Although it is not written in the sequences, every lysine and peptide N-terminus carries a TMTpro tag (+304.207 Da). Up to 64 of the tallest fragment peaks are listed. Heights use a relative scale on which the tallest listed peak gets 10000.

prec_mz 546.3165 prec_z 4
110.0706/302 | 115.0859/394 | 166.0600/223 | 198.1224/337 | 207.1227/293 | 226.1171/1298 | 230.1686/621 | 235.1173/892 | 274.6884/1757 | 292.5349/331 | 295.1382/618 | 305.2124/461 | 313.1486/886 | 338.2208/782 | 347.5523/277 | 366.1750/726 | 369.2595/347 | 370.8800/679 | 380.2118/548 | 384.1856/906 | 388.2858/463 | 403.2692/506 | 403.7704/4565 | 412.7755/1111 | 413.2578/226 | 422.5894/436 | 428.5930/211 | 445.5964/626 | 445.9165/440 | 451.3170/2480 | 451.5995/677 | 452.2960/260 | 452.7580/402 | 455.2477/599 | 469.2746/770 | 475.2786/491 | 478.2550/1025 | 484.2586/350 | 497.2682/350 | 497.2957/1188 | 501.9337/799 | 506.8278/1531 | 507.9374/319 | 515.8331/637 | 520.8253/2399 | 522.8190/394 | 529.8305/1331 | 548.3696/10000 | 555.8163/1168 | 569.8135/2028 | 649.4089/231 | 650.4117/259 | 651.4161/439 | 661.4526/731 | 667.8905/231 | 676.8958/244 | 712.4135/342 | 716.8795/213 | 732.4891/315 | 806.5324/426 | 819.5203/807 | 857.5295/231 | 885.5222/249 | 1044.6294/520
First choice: KS(ph)PHPQSALPK (0.99)
Formula: C77[13C]21H164N19[15N]6O27P | Calculated monoisotopic mass: 2181.2493 Da | Precursor mass error: -5.7 ppm | Share of listed intensity explained: 65% | Bond coverage: 8 of 10 | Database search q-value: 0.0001
Peak annotations:
110.07 immonium H
198.12 internal PQ-CO
207.12 internal PH-CO
226.12 internal PQ
235.12 internal PH
274.69 y2++
295.14 internal PQS-H2O
305.21 tag ion
313.15 internal PQS
369.26 b1++
380.21 b4+++
384.19 internal PQSA
403.77 b2-H3PO4++
451.32 y1
452.30 b3-H3PO4++
452.76 b2++
455.25 b6+++
484.26 b7+++
497.27 internal PQSAL
507.94 b8+++
520.83 b4-H3PO4++
522.82 y7++
548.37 y2
569.81 b4++
661.45 y3
676.90 b7-H3PO4++
712.41 b8-H3PO4++
716.88 b7-H2O++
732.49 y4
806.53 b2-H3PO4
819.52 y5
1044.63 y7

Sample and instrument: Digestion protease: trypsin. Method used for fragmentation: HCD.